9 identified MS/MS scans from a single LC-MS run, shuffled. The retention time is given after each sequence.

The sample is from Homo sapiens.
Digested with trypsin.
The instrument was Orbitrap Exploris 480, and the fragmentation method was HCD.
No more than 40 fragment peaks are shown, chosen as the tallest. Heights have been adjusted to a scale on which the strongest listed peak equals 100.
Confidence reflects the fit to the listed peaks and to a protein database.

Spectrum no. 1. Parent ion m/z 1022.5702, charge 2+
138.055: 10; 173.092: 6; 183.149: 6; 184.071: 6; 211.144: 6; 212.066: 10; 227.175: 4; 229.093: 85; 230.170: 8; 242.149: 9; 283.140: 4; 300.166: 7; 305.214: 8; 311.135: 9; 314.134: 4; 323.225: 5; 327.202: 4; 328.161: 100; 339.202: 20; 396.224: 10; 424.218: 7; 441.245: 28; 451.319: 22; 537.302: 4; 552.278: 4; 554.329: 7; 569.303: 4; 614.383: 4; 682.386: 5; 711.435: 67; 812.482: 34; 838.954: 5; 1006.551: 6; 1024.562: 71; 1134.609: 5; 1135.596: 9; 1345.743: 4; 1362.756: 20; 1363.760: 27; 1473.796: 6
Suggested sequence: NNVILQPLQPDTPYK(tmtpro) - 0.99
Interpreted peaks: 183.149 -> int PL-CO | 211.144 -> int PL | 212.066 -> b2-NH3 | 227.175 -> int IL | 229.093 -> b2 | 242.149 -> int LQ | 300.166 -> a3 | 305.214 -> tag ion | 311.135 -> b3-NH3 | 314.134 -> int PDT | 327.202 -> int NVI | 328.161 -> b3 | 339.202 -> int LQP | 424.218 -> b4-NH3 | 441.245 -> b4 | 451.319 -> y1 | 537.302 -> b5-NH3 | 554.329 -> b5 | 614.383 -> y2 | 682.386 -> b6 | 711.435 -> y3 | 812.482 -> y4 | 1006.551 -> y6-H2O | 1024.562 -> y6 | 1134.609 -> y7-H2O | 1135.596 -> y7-NH3 | 1362.756 -> y9 | 1363.760 -> y9 iso1 | 1473.796 -> y10-NH3
Retention time: 81.2 min

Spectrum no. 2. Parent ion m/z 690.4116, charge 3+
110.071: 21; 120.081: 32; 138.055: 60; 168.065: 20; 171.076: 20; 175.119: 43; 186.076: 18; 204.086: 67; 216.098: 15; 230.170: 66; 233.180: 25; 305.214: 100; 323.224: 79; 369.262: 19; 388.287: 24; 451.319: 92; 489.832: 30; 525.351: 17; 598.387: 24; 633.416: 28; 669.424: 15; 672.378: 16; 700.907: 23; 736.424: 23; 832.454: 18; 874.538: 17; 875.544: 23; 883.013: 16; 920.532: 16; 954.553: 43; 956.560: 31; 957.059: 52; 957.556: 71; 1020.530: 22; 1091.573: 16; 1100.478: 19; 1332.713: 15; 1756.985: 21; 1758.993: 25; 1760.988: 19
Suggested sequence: (tmtpro)-K(tmtpro)IQASTM(diox)AFK(tmtpro) - 0.90
Interpreted peaks: 120.081 -> imm(F) | 305.214 -> tag ion | 369.262 -> b1^2 | 451.319 -> y1 | 489.832 -> b3^2 | 525.351 -> b4^2 | 598.387 -> y2 | 669.424 -> y3 | 700.907 -> b7^2 | 736.424 -> b8^2 | 832.454 -> y4 | 1020.530 -> y6 | 1091.573 -> y7 | 1332.713 -> y9
Retention time: 60.0 min

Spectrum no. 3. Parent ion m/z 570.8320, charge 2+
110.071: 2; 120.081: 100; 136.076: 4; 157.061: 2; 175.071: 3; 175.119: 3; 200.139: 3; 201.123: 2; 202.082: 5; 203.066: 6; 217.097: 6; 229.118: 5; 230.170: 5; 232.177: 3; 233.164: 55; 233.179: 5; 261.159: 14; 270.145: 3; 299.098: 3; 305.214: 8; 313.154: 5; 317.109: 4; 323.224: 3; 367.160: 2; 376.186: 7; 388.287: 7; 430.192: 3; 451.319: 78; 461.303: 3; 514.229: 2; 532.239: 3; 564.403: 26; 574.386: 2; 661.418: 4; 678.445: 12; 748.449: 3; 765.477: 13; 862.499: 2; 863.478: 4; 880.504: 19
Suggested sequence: FLDSNIK(tmtpro) - 0.99
Interpreted peaks: 120.081 -> imm(F) | 175.071 -> int DS-CO | 201.123 -> int LD-CO | 202.082 -> int SN | 203.066 -> int DS | 229.118 -> int LD | 233.164 -> a2 | 261.159 -> b2 | 299.098 -> int DSN-H2O | 305.214 -> tag ion | 317.109 -> int DSN | 376.186 -> b3 | 430.192 -> int LDSN | 451.319 -> y1 | 564.403 -> y2 | 661.418 -> y3-NH3 | 678.445 -> y3 | 748.449 -> y4-NH3 | 765.477 -> y4 | 862.499 -> y5-H2O | 863.478 -> y5-NH3 | 880.504 -> y5
Retention time: 55.0 min

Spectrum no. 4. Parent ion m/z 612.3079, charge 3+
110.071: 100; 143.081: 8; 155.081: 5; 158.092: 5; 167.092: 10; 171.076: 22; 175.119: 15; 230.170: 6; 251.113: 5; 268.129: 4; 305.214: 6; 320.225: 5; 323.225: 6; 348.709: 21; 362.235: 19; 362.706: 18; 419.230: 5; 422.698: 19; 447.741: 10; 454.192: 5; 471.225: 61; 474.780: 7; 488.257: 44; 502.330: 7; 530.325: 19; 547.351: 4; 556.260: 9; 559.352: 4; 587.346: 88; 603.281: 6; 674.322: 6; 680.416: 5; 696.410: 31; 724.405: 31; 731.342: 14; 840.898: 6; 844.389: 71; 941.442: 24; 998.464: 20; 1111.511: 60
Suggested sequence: (tmtpro)-GPAGHP(ox)GPP(ox)GADGAQGR - 0.90
Interpreted peaks: 110.071 -> imm(H) | 143.081 -> int P(ox)G-CO | 155.081 -> int GP | 158.092 -> y1-NH3 | 171.076 -> int P(ox)G | 175.119 -> y1 | 251.113 -> int HP(ox) | 268.129 -> int P(ox)GP | 305.214 -> tag ion | 362.235 -> b1 | 362.706 -> b5^2 | 419.230 -> b6^2 | 422.698 -> y9^2 | 447.741 -> b7^2 | 454.192 -> int PP(ox)GAD | 471.225 -> y10^2 | 488.257 -> y5 | 502.330 -> a3 | 530.325 -> b3 | 556.260 -> y12^2 | 559.352 -> a4 | 587.346 -> b4 | 603.281 -> y6 | 674.322 -> y7 | 696.410 -> a5 | 724.405 -> b5 | 731.342 -> y8 | 844.389 -> y9 | 941.442 -> y10 | 998.464 -> y11 | 1111.511 -> y12
Retention time: 20.2 min

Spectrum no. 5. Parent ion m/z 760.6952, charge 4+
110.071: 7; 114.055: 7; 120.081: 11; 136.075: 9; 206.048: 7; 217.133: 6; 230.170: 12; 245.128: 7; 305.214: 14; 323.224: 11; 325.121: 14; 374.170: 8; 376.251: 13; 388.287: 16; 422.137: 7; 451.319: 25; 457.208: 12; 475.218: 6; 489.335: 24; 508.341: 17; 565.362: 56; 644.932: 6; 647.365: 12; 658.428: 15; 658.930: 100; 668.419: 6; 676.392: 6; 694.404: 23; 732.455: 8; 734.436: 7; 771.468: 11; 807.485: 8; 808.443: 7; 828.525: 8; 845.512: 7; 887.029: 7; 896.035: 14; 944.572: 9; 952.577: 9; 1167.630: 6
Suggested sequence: (tmtpro)-ALPGQLK(tmtpro)PFETLLSQNQ(deam)GGK(tmtpro) - 0.85; else (tmtpro)-ALPGQLK(tmtpro)PFETLLSQN(deam)QGGK(tmtpro) - 0.10
The fragments leave the site open.
Interpreted peaks, assuming the first: 120.081 -> imm(F) | 217.133 -> int PF-CO | 245.128 -> int PF | 305.214 -> tag ion | 374.170 -> int PFE | 376.251 -> b1 | 451.319 -> y1 | 475.218 -> int PFET | 489.335 -> b2 | 508.341 -> y2 | 565.362 -> y3 | 658.930 -> b7^2 | 676.392 -> y4-H2O | 694.404 -> y4 | 771.468 -> b5 | 808.443 -> y5 | 828.525 -> int PGQLK(tmtpro) | 845.512 -> b10^2 | 887.029 -> b11-H2O^2 | 896.035 -> b11^2 | 952.577 -> b12^2
Retention time: 95.4 min

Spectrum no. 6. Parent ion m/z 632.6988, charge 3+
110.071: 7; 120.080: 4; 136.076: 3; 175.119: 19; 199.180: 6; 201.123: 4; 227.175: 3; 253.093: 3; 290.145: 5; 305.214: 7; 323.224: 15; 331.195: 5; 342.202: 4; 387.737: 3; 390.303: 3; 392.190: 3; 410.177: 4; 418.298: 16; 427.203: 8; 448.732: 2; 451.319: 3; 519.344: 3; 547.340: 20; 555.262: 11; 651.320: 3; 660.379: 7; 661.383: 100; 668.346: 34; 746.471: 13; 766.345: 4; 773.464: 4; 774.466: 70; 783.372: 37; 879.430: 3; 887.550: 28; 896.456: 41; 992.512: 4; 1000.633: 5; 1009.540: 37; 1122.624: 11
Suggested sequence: (tmtpro)-LENLLLLDLQHN(deam)R - 0.99
Interpreted peaks: 110.071 -> imm(H) | 175.119 -> y1 | 199.180 -> int LL-CO | 227.175 -> int LL | 253.093 -> int HN(deam) | 290.145 -> y2 | 305.214 -> tag ion | 342.202 -> int LLD | 390.303 -> a1 | 392.190 -> y6^2 | 410.177 -> y3-NH3 | 418.298 -> b1 | 427.203 -> y3 | 448.732 -> y7^2 | 519.344 -> a2 | 547.340 -> b2 | 555.262 -> y4 | 651.320 -> y5-NH3 | 661.383 -> b3 | 668.346 -> y5 | 746.471 -> a4 | 766.345 -> y6-NH3 | 774.466 -> b4 | 783.372 -> y6 | 879.430 -> y7-NH3 | 887.550 -> b5 | 896.456 -> y7 | 992.512 -> y8-NH3 | 1000.633 -> b6 | 1009.540 -> y8 | 1122.624 -> y9
Retention time: 97.2 min

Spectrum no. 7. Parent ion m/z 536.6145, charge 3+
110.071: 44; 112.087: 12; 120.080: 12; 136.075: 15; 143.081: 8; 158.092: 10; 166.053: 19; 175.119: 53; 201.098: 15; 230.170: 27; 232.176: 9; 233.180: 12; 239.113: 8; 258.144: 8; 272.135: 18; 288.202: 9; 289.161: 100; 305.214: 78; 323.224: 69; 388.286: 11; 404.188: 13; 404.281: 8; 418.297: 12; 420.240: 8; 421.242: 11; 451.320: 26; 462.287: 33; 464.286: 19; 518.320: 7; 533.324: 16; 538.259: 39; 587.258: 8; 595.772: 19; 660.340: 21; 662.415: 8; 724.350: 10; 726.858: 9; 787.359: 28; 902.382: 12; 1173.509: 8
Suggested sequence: (tmtpro)-LN(deam)GTLREDDNR - 0.99
Interpreted peaks: 112.087 -> imm(R-NH3) | 158.092 -> y1-NH3 | 175.119 -> y1 | 272.135 -> y2-NH3 | 289.161 -> y2 | 305.214 -> tag ion | 404.188 -> y3 | 418.297 -> b1 | 533.324 -> b2 | 538.259 -> y9^2 | 587.258 -> y10-NH3^2 | 595.772 -> y10^2 | 660.340 -> b9^2 | 1173.509 -> y10-NH3
Retention time: 40.0 min

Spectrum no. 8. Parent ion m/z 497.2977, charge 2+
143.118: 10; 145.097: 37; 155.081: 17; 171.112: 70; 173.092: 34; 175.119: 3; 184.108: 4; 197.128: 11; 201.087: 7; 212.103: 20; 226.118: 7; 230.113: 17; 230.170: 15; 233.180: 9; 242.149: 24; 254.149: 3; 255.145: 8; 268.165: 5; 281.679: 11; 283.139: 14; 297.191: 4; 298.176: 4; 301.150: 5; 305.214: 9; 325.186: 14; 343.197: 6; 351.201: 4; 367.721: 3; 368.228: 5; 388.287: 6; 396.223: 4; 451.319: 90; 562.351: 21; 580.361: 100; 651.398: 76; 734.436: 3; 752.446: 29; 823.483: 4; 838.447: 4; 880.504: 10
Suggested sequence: LGATAEK(tmtpro) - 0.99
Interpreted peaks: 143.118 -> a2 | 145.097 -> int AT-CO | 155.081 -> int AT-H2O | 171.112 -> b2 | 173.092 -> int AT | 201.087 -> int AE | 212.103 -> int GAT-H2O | 230.113 -> int GAT | 242.149 -> b3 | 301.150 -> int GATA | 305.214 -> tag ion | 325.186 -> b4-H2O | 343.197 -> b4 | 367.721 -> y4-H2O^2 | 396.223 -> b5-H2O | 451.319 -> y1 | 562.351 -> y2-H2O | 580.361 -> y2 | 651.398 -> y3 | 734.436 -> y4-H2O | 752.446 -> y4 | 823.483 -> y5 | 880.504 -> y6
Retention time: 26.4 min

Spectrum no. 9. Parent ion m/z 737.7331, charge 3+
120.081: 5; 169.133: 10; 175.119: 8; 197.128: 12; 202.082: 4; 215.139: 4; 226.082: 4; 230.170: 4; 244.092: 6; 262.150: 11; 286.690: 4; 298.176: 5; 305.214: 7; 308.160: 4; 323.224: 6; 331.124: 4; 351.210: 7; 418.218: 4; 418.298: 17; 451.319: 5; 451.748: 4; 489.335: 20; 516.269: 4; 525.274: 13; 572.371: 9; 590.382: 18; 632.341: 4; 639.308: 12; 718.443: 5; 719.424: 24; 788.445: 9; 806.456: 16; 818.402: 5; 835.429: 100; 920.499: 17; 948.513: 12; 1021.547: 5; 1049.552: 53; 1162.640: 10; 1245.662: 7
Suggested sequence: (tmtpro)-LATQ(deam)SNEITIPVTFESR - 0.95
Interpreted peaks: 120.081 -> imm(F) | 169.133 -> int PV-CO | 175.119 -> y1 | 197.128 -> int PV | 202.082 -> int SN | 215.139 -> int IT | 226.082 -> int NE-H2O | 244.092 -> int NE | 262.150 -> y2 | 298.176 -> int PVT | 305.214 -> tag ion | 331.124 -> int Q(deam)SN | 418.218 -> y7^2 | 418.298 -> b1 | 489.335 -> b2 | 572.371 -> b3-H2O | 590.382 -> b3 | 639.308 -> y5 | 719.424 -> b4 | 788.445 -> b5-H2O | 806.456 -> b5 | 818.402 -> y7-NH3 | 835.429 -> y7 | 920.499 -> b6 | 948.513 -> y8 | 1245.662 -> b9-H2O
Retention time: 93.6 min